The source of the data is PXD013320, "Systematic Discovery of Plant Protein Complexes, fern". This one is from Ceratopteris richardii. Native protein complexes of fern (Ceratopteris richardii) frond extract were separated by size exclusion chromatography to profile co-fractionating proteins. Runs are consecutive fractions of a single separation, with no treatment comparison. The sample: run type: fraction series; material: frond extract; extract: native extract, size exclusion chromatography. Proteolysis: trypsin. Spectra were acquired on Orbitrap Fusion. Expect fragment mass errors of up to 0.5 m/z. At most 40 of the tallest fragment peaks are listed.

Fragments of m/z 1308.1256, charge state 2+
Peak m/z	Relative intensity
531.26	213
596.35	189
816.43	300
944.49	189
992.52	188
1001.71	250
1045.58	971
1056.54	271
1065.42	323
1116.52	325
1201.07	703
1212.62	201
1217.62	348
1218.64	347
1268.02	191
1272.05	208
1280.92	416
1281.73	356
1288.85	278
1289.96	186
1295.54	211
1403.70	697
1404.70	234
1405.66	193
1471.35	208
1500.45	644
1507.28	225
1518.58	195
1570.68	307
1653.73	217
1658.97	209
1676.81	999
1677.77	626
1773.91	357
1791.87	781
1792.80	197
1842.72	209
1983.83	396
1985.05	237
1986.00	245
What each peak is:
- y5, 531.26
- b6-H2O, 596.35
- y8, 816.43
- y9, 944.49
- y20-H2O 2+, 992.52
- y20 2+, 1001.71
- y10, 1045.58
- y21-H2O 2+, 1056.54
- y21 2+, 1065.42
- y11, 1116.52
- y24 2+, 1201.07
- b12, 1212.62
- y12, 1217.62
- y14, 1403.70
- y14 isotope, 1404.70
- y15, 1518.58
- b16, 1570.68
- b17-H2O, 1653.73
- y17, 1676.81
- y17 isotope, 1677.77
- y18, 1791.87
- y18 isotope, 1792.80
Top candidate: VDTGLQPIDGTDGETATQGLDGLADR 0.99
Calculated monoisotopic mass: 2614.2358 Da
Cleavages seen: 13 of 25
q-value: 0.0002
Protein's organism: Ceratopteris richardii
Observed mass: 2614.237 Da
Order taken from the database: V1-D2, T3-L5, P7-I8, G10-T11, G13-E14, G19-D21, G22-R26